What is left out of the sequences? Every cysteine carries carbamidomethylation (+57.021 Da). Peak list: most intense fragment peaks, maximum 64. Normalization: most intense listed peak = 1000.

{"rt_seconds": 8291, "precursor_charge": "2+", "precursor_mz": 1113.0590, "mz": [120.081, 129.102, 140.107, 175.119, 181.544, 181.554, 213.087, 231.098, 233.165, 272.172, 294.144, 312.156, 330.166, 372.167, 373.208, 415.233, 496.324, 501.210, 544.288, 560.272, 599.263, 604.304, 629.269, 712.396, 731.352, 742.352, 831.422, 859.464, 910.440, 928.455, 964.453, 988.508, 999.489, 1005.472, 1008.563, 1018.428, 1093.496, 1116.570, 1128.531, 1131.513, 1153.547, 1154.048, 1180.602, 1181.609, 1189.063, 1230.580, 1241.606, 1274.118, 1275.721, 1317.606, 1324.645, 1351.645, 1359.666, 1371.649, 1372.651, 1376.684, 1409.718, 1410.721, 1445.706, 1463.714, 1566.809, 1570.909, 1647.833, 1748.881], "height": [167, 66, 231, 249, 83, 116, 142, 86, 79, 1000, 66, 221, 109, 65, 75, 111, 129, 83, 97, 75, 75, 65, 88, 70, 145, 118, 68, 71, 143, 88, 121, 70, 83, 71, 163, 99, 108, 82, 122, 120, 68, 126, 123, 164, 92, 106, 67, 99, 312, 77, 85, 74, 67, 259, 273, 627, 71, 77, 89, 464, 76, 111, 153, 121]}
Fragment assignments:
mz,ion
120.081,imm F
129.102,y1-H2O
213.087,b2-H2O
231.098,b2
312.156,b3-H2O
330.166,b3
373.208,int(TK[+56.0262]S)
496.324,y4
501.210,int(FTDH)
560.272,b5-H2O
712.396,y6
831.422,b7-H2O
859.464,y7
988.508,y8
1116.570,y9
1359.666,y11-NH3
1376.684,y11
1445.706,y12-H2O
1463.714,y12
1647.833,y13
1748.881,y14
Rank 1: ETVFTK[+56.0262]SPYQEFTDHLVK - 90%
Modifications: propionylation on K6 | Elemental formula: C103H153N23O32 | Mass error: -0.8 ppm | Intensity explained: 34% | Bonds covered: 11 of 17 | From protein: Small ribosomal subunit protein uS5 (RPS2, P15880) | Residues: 258-275 | Taxon: Homo sapiens | Residues whose order the peaks leave open: E1-T2, P8-Y9, T13-D14, H15-K18

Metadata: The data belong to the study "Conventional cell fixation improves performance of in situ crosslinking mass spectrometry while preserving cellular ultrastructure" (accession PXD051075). Species in the dataset: Escherichia coli and Homo sapiens. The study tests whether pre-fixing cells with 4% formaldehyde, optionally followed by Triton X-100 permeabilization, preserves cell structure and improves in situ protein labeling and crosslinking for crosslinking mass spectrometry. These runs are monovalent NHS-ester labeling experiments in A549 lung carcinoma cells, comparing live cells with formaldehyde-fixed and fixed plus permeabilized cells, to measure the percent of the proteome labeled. Sample conditions: strain: A549; material: cells; treatment: 4% formaldehyde fixation; dose: 1 mM labeling reagent; time: 30 min labeling; medium: Ham's F-12K with 10% FBS. For digestion, trypsin was used. Fragmentation by HCD; spectra measured on Orbitrap Eclipse.